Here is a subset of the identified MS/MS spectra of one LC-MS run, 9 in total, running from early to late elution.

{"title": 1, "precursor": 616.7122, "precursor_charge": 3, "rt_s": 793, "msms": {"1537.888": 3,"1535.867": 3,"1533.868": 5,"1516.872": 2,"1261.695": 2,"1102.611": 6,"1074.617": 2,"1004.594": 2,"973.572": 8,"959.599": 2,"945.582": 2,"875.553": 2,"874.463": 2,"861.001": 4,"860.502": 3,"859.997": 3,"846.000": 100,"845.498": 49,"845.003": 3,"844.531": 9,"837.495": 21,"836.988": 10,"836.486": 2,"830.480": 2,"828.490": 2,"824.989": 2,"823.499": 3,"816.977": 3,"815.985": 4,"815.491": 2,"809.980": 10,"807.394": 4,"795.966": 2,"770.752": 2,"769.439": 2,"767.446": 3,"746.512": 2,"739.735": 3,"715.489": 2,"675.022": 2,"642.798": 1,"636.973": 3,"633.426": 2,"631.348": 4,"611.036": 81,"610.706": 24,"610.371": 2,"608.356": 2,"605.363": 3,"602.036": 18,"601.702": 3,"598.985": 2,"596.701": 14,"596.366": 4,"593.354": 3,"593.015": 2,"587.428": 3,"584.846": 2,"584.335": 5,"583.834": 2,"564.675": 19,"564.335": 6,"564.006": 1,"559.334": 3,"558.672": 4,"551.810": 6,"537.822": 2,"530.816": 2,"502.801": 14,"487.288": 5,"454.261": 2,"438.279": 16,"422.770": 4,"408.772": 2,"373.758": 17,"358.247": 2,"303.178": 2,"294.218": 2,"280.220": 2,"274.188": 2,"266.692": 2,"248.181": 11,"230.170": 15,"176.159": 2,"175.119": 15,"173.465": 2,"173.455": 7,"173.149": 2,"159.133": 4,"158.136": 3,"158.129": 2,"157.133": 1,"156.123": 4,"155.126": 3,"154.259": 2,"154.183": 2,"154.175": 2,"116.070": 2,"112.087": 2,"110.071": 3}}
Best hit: [TMT6plex]-K[TMT6plex]QEEELTK[TMT6plex]R
Confidence: 99%
Peaks accounted for:
mz,ion
175.119,y1
266.692,y2++
633.426,y3
746.512,y4
373.758,y4++
875.553,y5
438.279,y5++
1004.594,y6
502.801,y6++
1261.695,y8
631.348,y8++
587.428,b1
294.218,b1++
715.489,b2
358.247,b2++
844.531,b3
422.770,b3++
973.572,b4
487.288,b4++
1102.611,b5
551.810,b5++
608.356,b6++
945.582,a4
1074.617,a5
610.706,precursor-H2O+++
611.036,precursor-NH3+++
112.087,imm R-NH3
230.170,whole tag

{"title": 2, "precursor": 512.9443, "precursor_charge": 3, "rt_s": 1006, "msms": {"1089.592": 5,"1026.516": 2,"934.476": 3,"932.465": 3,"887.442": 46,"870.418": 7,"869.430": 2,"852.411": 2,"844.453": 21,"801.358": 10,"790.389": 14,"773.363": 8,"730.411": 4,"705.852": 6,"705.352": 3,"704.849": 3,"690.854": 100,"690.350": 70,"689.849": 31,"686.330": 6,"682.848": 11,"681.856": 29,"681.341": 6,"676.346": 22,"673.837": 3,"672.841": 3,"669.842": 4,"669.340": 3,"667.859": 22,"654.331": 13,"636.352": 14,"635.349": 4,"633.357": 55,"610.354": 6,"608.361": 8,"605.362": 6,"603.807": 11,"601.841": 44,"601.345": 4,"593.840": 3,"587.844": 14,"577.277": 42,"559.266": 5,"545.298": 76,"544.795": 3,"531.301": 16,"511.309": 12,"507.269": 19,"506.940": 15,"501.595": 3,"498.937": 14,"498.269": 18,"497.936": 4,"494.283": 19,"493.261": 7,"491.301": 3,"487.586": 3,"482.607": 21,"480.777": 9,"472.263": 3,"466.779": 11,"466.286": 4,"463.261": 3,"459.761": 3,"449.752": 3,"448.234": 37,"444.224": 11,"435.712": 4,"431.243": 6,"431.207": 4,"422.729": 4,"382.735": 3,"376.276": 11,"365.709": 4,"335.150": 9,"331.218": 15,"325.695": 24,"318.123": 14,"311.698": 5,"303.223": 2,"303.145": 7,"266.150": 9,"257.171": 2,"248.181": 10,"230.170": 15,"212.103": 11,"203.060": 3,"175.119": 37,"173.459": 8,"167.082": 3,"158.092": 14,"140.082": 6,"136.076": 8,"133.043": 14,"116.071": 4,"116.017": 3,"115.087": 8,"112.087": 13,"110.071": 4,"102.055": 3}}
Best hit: [TMT6plex]-TYRPNVELC[Carbamidomethyl]R
Confidence: 99%
Peaks accounted for:
mz,ion
175.119,y1
335.150,y2
448.234,y3
577.277,y4
676.346,y5
790.389,y6
887.442,y7
444.224,y7++
603.807,y9++
331.218,b1
494.283,b2
325.695,b3++
431.243,b5++
480.777,b6++
1089.592,b7
545.298,b7++
601.841,b8++
681.856,b9++
158.092,y1-NH3
318.123,y2-NH3
431.207,y3-NH3
559.266,y4-H2O
773.363,y6-NH3
869.430,y7-H2O
870.418,y7-NH3
435.712,y7-NH3++
1026.516,y8-NH3
633.357,b3-NH3
730.411,b4-NH3
365.709,b4-NH3++
844.453,b5-NH3
422.729,b5-NH3++
472.263,b6-NH3++
303.223,a1
466.286,a2
506.940,precursor-H2O+++
507.269,precursor-NH3+++
212.103,PN internal
102.055,imm E
112.087,imm R-NH3
133.043,imm C(cam)
136.076,imm Y
230.170,whole tag

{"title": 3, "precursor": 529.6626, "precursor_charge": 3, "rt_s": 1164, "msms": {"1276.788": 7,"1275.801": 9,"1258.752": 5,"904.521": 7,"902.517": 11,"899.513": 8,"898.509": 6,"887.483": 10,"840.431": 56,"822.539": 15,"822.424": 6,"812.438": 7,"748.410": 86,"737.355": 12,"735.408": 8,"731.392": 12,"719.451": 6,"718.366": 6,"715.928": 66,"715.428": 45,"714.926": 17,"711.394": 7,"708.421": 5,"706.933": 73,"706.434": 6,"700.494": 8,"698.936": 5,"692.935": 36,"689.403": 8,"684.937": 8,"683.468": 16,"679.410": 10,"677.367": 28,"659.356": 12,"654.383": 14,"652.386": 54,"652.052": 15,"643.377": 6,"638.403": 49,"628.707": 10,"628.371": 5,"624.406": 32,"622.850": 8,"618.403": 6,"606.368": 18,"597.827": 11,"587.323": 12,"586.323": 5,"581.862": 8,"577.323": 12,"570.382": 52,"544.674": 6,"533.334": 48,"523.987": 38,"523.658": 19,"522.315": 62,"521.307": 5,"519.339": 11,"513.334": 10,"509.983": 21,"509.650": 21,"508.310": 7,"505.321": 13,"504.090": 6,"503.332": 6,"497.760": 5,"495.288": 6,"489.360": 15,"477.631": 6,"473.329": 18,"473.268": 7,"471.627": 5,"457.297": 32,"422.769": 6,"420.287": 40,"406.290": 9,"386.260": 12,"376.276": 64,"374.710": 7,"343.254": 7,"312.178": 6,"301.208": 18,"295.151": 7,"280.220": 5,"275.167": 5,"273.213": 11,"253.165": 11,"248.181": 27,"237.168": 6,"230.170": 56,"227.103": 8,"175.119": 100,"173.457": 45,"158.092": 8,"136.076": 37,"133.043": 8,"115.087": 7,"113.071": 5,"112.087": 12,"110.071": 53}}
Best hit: [TMT6plex]-GVALLRPEPLHR
Confidence: 99%
Peaks accounted for:
mz,ion
175.119,y1
312.178,y2
522.315,y4
748.410,y6
374.710,y6++
904.521,y7
386.260,b2
457.297,b3
570.382,b4
683.468,b5
420.287,b6++
533.334,b8++
581.862,b9++
1275.801,b10
638.403,b10++
706.933,b11++
158.092,y1-NH3
295.151,y2-NH3
887.483,y7-NH3
822.539,b6-NH3
523.658,precursor-H2O+++
523.987,precursor-NH3+++
227.103,PE internal
110.071,imm H
112.087,imm R-NH3
230.170,whole tag

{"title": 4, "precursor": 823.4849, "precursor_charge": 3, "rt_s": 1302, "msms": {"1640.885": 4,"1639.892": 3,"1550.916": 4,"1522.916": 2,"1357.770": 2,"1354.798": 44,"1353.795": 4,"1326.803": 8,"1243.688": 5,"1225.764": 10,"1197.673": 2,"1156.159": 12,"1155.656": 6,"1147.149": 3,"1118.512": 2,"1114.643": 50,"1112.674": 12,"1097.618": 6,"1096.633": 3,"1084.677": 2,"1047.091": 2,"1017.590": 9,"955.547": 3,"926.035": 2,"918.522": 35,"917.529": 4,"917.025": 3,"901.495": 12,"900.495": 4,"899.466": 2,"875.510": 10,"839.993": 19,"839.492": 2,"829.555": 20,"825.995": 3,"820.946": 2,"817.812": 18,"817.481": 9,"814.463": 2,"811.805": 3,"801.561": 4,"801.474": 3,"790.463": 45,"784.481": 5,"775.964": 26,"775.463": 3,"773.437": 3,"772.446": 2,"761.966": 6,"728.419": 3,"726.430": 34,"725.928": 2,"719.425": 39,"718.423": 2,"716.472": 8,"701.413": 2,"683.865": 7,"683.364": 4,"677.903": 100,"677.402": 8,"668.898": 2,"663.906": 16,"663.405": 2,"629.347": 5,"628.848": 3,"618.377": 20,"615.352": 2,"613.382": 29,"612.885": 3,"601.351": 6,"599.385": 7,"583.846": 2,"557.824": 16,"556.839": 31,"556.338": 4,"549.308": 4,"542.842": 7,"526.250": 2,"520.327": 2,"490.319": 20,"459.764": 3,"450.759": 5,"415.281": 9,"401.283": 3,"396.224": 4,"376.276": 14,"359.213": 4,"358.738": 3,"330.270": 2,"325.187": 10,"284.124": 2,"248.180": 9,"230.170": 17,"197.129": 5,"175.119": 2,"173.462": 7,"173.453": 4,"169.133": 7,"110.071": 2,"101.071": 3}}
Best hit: [TMT6plex]-EK[TMT6plex]LPGELEPVQATQNK[TMT6plex]
Confidence: 99%
Peaks accounted for:
mz,ion
376.276,y1
490.319,y2
618.377,y3
719.425,y4
790.463,y5
918.522,y6
459.764,y6++
1017.590,y7
1114.643,y8
557.824,y8++
1243.688,y9
1639.892,y13
359.213,b1
716.472,b2
358.738,b2++
829.555,b3
415.281,b3++
1112.674,b6
556.839,b6++
1225.764,b7
613.382,b7++
1354.798,b8
677.903,b8++
726.430,b9++
1550.916,b10
775.964,b10++
839.993,b11++
875.510,b12++
926.035,b13++
1047.091,b15++
601.351,y3-NH3
701.413,y4-H2O
772.446,y5-H2O
773.437,y5-NH3
901.495,y6-NH3
450.759,y6-H2O++
1096.633,y8-H2O
1097.618,y8-NH3
549.308,y8-NH3++
668.898,b8-H2O++
917.025,b13-H2O++
917.529,b13-NH3++
801.561,a3
1084.677,a6
1326.803,a8
1522.916,a10
817.481,precursor-H2O+++
817.812,precursor-NH3+++
169.133,PV-CO internal
197.129,PV internal
284.124,PGE internal
325.187,PVQ internal
396.224,PVQA internal
526.250,PGELE internal
101.071,imm Q
230.170,whole tag
1640.885,y13 iso1

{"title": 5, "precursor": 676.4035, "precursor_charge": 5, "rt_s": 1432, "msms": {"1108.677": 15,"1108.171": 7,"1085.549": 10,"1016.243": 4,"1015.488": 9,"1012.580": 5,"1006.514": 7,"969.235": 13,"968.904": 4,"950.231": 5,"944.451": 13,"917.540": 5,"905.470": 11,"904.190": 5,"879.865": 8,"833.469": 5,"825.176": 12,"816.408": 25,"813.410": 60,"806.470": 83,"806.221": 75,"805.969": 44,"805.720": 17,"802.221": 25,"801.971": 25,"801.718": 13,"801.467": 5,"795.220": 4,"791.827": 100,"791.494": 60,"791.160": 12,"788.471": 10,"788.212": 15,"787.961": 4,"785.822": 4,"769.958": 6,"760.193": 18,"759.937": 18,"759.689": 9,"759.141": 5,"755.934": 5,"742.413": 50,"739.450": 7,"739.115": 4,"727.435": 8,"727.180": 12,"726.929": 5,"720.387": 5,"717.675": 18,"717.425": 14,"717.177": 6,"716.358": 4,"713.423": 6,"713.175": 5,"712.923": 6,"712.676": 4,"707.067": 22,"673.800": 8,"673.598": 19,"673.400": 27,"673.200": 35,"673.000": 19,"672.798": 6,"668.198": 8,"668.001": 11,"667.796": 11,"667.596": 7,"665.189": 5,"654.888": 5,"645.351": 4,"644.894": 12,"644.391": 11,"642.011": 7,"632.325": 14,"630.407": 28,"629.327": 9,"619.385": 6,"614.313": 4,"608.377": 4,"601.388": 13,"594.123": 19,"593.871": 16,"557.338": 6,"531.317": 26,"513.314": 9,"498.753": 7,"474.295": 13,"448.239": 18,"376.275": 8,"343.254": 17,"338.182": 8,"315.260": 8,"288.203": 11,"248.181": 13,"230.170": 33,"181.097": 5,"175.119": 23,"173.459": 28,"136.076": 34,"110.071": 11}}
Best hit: [TMT6plex]-IMGPNYTPGK[TMT6plex]K[TMT6plex]EDLYLK[TMT6plex]PIQR
Confidence: 99%
Peaks accounted for:
mz,ion
175.119,y1
513.314,y4
630.407,y8++
759.141,y13+++
791.494,y14+++
825.176,y15+++
917.540,y17+++
968.904,y19+++
1012.580,y20+++
343.254,b1
474.295,b2
531.317,b3
742.413,b5
905.470,b6
1006.514,b7
707.067,b13+++
315.260,a1
672.798,precursor-H2O^5
673.000,precursor-NH3^5
136.076,imm Y
230.170,whole tag
673.200,precursor-NH3^5 iso1
673.400,precursor-NH3^5 iso2
673.598,precursor-NH3^5 iso3
791.827,y14+++ iso1
969.235,y19+++ iso1

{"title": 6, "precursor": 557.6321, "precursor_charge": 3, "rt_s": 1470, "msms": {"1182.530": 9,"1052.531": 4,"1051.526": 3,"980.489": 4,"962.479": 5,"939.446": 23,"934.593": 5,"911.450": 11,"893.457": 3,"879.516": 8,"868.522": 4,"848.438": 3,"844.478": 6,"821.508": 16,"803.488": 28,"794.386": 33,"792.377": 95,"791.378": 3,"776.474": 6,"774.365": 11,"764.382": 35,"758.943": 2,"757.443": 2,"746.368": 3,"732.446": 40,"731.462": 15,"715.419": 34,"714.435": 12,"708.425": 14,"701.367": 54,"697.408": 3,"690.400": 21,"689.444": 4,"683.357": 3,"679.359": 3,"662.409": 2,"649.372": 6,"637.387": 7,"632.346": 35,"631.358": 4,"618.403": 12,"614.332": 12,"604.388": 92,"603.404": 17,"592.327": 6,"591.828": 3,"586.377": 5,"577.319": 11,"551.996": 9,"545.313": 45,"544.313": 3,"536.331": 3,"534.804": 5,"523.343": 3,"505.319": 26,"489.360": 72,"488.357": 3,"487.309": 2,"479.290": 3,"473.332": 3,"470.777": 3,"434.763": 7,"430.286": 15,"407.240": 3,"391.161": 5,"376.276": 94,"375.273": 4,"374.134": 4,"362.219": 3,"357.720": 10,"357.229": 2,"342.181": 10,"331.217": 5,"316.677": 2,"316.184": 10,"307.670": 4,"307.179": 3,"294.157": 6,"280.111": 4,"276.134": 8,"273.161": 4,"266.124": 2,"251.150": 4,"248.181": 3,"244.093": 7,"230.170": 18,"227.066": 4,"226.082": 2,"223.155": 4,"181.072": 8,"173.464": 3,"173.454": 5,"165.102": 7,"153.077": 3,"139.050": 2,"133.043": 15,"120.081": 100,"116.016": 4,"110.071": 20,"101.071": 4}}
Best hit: [TMT6plex]-TVDSC[Carbamidomethyl]FQDLK[TMT6plex]
Confidence: 99%
Peaks accounted for:
mz,ion
376.276,y1
489.360,y2
604.388,y3
732.446,y4
879.516,y5
331.217,b1
430.286,b2
545.313,b3
632.346,b4
792.377,b5
939.446,b6
1182.530,b8
586.377,y3-H2O
714.435,y4-H2O
715.419,y4-NH3
357.720,y4-H2O++
614.332,b4-H2O
774.365,b5-H2O
764.382,a5
911.450,a6
244.093,QD internal
276.134,FQ internal
391.161,FQD internal
101.071,imm Q
120.081,imm F
133.043,imm C(cam)
230.170,whole tag
Looks chimeric with: [TMT6plex]-FNTSDVSAIEK[TMT6plex] (3+, m/z 556.98): y2 505.319, b3 592.327, y3 618.403, b4 679.359, y4 689.444, y5 776.474, b5 794.386, b6 893.457, b7 980.489, b8 1051.526

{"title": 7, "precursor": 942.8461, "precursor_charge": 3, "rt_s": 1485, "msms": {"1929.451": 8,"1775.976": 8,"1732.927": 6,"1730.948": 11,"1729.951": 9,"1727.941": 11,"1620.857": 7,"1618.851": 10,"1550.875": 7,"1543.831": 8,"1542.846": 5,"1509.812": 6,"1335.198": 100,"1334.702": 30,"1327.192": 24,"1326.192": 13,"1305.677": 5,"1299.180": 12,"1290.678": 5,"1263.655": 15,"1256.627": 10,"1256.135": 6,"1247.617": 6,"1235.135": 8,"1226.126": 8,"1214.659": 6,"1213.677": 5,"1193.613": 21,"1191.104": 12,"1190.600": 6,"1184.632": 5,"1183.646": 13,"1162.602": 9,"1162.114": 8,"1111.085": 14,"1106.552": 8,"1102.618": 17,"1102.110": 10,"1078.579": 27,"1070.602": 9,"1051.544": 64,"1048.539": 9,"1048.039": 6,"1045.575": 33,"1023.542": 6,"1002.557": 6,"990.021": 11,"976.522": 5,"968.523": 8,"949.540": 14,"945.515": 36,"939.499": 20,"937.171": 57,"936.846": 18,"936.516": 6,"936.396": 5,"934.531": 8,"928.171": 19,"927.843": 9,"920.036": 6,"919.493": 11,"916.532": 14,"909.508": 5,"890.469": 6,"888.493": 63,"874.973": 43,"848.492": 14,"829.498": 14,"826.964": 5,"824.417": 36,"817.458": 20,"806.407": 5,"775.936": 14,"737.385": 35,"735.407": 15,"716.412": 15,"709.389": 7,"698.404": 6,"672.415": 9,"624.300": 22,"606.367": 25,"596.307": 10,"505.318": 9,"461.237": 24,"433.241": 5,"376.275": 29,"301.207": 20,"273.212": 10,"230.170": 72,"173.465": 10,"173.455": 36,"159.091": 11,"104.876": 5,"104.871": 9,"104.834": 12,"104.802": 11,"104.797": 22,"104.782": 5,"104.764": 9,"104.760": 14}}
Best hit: [TMT6plex]-AC[Carbamidomethyl]YLSINPQK[TMT6plex]DETLETEK[TMT6plex]
Confidence: 99%
Peaks accounted for:
mz,ion
376.275,y1
505.318,y2
606.367,y3
735.407,y4
848.492,y5
949.540,y6
1078.579,y7
1193.613,y8
1550.875,y9
775.936,y9++
1775.976,y11
888.493,y11++
945.515,y12++
1045.575,y14++
1102.110,y15++
1183.646,y16++
1263.655,y17++
301.207,b1
461.237,b2
624.300,b3
737.385,b4
824.417,b5
1051.544,b7
817.458,b10++
874.973,b11++
939.499,b12++
990.021,b13++
1111.085,b15++
1226.126,b17++
936.516,y12-H2O++
806.407,b5-H2O
919.493,b6-H2O
273.212,a1
433.241,a2
596.307,a3
709.389,a4
1023.542,a7
936.846,precursor-H2O+++
937.171,precursor-NH3+++
698.404,PQK[TMT6plex]D internal
230.170,whole tag
1102.618,y15++ iso1

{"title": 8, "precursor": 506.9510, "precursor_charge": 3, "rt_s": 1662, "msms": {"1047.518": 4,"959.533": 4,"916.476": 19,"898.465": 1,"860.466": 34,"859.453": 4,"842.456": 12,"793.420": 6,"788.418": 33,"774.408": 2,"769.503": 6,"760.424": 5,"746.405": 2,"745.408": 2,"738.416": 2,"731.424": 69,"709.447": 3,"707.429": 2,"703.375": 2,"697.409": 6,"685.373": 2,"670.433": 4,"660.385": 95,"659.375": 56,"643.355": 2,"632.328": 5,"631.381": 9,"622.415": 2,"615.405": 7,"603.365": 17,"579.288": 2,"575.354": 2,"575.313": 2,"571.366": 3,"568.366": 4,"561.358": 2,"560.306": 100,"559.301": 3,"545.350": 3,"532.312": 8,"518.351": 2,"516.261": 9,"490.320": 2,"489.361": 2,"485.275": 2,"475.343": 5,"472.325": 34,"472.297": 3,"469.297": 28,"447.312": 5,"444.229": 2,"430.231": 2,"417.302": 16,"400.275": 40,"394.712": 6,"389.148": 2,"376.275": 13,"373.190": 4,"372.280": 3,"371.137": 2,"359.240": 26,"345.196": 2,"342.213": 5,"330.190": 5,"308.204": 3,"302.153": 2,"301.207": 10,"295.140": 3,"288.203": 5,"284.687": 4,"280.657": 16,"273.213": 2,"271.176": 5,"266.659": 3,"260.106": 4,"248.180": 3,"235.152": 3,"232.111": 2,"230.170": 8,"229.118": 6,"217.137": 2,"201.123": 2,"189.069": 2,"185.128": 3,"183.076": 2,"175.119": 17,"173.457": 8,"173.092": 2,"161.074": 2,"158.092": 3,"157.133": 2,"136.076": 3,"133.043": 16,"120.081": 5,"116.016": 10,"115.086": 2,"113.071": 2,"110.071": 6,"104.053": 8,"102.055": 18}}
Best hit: [TMT6plex]-AVC[Carbamidomethyl]VEAGMIALR
Confidence: 99%
Peaks accounted for:
mz,ion
175.119,y1
288.203,y2
359.240,y3
472.325,y4
603.365,y5
660.385,y6
731.424,y7
860.466,y8
959.533,y9
301.207,b1
400.275,b2
560.306,b3
659.375,b4
788.418,b5
859.453,b6
916.476,b7
1047.518,b8
158.092,y1-NH3
271.176,y2-NH3
342.213,y3-NH3
643.355,y6-NH3
842.456,y8-H2O
898.465,b7-H2O
273.213,a1
372.280,a2
532.312,a3
631.381,a4
760.424,a5
157.133,IA-CO internal
161.074,GM-CO internal
185.128,IA internal
189.069,GM internal
201.123,VE-CO internal
229.118,VE internal
232.111,VC[Carbamidomethyl]-CO internal
260.106,VC[Carbamidomethyl] internal
302.153,GMI internal
371.137,C[Carbamidomethyl]VE-H2O internal
373.190,AGMI internal
389.148,C[Carbamidomethyl]VE internal
102.055,imm E
104.053,imm M
133.043,imm C(cam)
230.170,whole tag

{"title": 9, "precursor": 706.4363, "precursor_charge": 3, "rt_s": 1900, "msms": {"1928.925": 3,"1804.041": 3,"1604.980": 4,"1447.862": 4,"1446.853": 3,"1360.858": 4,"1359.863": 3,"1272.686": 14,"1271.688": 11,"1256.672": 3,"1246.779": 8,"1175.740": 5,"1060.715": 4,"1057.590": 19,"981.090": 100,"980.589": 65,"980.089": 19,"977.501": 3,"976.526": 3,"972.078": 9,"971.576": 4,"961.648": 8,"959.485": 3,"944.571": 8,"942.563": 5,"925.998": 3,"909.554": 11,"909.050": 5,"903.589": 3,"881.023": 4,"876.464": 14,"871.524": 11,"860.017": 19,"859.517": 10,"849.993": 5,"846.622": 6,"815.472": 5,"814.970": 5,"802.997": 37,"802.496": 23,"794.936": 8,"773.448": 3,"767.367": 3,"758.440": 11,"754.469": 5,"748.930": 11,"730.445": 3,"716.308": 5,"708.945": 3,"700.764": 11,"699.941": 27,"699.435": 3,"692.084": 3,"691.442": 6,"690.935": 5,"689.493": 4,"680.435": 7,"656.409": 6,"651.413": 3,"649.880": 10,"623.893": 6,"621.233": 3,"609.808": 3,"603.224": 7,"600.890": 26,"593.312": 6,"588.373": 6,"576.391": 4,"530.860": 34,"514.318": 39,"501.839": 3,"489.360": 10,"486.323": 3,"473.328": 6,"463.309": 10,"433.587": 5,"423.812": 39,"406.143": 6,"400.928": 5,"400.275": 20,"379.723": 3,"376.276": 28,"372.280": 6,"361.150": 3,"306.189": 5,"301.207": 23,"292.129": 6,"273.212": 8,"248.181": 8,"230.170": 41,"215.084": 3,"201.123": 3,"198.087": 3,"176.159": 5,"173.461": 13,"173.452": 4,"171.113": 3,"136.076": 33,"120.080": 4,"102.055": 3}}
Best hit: [TMT6plex]-AVNPFLADVDK[TMT6plex]LK[TMT6plex]
Confidence: 99%
Peaks accounted for:
mz,ion
376.276,y1
489.360,y2
846.622,y3
423.812,y3++
961.648,y4
1060.715,y5
530.860,y5++
1175.740,y6
588.373,y6++
1246.779,y7
623.893,y7++
1359.863,y8
680.435,y8++
802.496,y10++
859.517,y11++
909.050,y12++
301.207,b1
400.275,b2
514.318,b3
758.440,b5
871.524,b6
942.563,b7
1057.590,b8
1271.688,b10
814.970,b11++
273.212,a1
372.280,a2
486.323,a3
730.445,a5
700.764,precursor-NH3+++
120.080,imm F
230.170,whole tag
802.997,y10++ iso1
815.472,b11++ iso1
860.017,y11++ iso1
1272.686,b10 iso1
1360.858,y8 iso1

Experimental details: The sample analysed here came from Homo sapiens. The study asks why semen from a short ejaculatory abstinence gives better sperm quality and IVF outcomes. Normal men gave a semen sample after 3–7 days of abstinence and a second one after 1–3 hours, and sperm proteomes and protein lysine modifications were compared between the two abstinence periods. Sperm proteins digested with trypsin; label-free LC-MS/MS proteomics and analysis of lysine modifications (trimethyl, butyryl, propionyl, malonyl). Conditions of this sample: material: sperm from semen; clinical group: normal. The proteins had been digested by trypsin. Instrument: Orbitrap Fusion; fragmentation: HCD.